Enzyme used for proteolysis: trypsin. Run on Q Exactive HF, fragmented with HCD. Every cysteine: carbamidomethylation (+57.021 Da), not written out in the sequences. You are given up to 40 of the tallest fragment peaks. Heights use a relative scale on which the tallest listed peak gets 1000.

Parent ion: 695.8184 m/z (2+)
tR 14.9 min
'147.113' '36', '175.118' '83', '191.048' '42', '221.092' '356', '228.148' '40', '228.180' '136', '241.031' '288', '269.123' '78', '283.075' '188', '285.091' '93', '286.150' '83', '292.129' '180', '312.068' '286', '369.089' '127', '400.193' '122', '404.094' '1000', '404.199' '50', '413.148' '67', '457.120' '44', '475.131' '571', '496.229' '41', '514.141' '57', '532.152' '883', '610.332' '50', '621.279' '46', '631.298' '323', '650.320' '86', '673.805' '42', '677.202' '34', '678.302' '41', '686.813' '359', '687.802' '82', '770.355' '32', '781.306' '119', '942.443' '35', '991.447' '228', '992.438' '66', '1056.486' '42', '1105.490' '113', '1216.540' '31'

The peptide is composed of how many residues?
Number of residues: 11.

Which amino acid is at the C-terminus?
It is arginine (R).

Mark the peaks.
  175.118 y1
  269.123 b2-NH3
  286.150 b2
  400.193 b3
  496.229 y8 2+
  610.332 b5
  621.279 y5
  631.298 y10 2+
  686.813 prec-H2O 2+
  770.355 b6
  781.306 y6
  942.443 b8
  991.447 y8
  1056.486 b9
  1105.490 y9
  1216.540 b10

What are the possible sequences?
ERNPICATNCR (confidence 99%)

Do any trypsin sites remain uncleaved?
1, C-terminal to R2.